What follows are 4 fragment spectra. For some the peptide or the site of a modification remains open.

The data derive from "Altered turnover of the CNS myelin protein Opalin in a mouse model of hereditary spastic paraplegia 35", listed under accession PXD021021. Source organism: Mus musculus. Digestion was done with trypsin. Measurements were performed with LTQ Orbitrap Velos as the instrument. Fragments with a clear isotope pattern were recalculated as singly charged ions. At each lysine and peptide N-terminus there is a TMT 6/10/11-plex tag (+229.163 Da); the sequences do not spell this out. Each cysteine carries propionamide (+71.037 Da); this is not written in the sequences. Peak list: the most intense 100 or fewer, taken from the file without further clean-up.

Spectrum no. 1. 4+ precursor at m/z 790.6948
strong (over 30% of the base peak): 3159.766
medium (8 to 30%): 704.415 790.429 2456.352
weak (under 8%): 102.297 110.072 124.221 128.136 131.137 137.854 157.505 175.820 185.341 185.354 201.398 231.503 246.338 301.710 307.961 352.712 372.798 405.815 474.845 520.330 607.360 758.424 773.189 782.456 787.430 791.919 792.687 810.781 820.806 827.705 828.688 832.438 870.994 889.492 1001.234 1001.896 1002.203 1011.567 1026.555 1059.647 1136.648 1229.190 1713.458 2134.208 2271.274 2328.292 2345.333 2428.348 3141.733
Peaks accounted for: 110.072 is imm(H), 128.136 is reporter ion, 131.137 is reporter ion, 352.712 is y5(2+), 520.330 is y3, 607.360 is y4, 704.415 is y5, 889.492 is y7, 1026.555 is y8, 2134.208 is b17, 2271.274 is b18, 2328.292 is b19, 2428.348 is a20, 2456.352 is b20, 3159.766 is prec
Proposed sequence: IEIFQTLPVREPSPPSIHGQPSSGK
Certainty: 60%
Alternative assignments: something unlisted, probability 40%

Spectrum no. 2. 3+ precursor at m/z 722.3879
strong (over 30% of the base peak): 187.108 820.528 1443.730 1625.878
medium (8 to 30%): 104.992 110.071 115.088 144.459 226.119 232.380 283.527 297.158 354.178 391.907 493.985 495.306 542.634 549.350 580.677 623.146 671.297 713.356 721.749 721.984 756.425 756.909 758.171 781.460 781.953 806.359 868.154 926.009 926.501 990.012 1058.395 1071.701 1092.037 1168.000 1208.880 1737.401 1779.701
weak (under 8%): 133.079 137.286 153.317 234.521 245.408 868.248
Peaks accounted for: 110.071 is imm(H), 187.108 is y2, 297.158 is y3-H2O, 354.178 is int PQQ, 756.425 is b12(2+), 820.528 is b6, 926.009 is b15(2+), 1625.878 is b13
Proposed sequence: IGLLGHPPHM(ox)NVNPQQPA
Certainty: 90%
Alternative assignments: none found
PTMs: oxidation on M10
Share of listed intensity explained: 39%
Bond coverage: 5 of 17
Residues whose order the peaks leave open: I1-H6, P7-V12, P14-Q15, P17-A18

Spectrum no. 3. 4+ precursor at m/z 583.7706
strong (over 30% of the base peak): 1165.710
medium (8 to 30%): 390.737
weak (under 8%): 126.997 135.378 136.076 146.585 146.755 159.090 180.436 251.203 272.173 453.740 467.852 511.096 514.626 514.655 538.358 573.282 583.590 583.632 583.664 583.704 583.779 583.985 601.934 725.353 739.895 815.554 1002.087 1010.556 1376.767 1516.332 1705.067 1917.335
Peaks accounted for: 136.076 is imm(Y), 159.090 is imm(W), 272.173 is y2, 573.282 is y4, 725.353 is b10(2+)
Proposed sequence: HCEVHQMIGNYM(ox)WDPR
Certainty: 50%
Alternative assignments: HCEVHQM(ox)IGNYMWDPR, probability 5%; something unlisted, probability 45%
The doubt is over which residue is modified.

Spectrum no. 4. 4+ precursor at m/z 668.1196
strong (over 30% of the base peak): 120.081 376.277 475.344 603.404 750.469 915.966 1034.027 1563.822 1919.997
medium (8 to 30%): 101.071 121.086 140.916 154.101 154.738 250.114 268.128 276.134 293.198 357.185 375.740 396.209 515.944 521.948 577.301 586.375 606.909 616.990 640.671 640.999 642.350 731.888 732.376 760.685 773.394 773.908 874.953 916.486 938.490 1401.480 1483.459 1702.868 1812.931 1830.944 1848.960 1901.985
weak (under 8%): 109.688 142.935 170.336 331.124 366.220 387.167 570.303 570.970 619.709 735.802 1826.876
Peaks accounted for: 101.071 is imm(Q), 120.081 is imm(F), 121.086 is imm(F) iso1, 276.134 is int FQ, 375.740 is y4(2+), 376.277 is y1, 475.344 is y2, 521.948 is b9(3+), 586.375 is y3-NH3, 603.404 is y3, 616.990 is b12(3+), 640.671 is b13(3+), 731.888 is b8(2+), 732.376 is b15(3+), 750.469 is y4, 773.908 is b9-NH3(2+), 915.966 is b12-H2O(2+), 1034.027 is b14(2+), 1563.822 is b9, 1830.944 is b12-H2O, 1848.960 is b12, 1901.985 is b13-H2O, 1919.997 is b13
Proposed sequence: YVHKDETMTPSTAFQVK
Certainty: 90%
Alternative assignments: none found
PTMs: only the fixed ones
Share of listed intensity explained: 72%
Bond coverage: 7 of 16
Residues whose order the peaks leave open: Y1-M8, P10-T12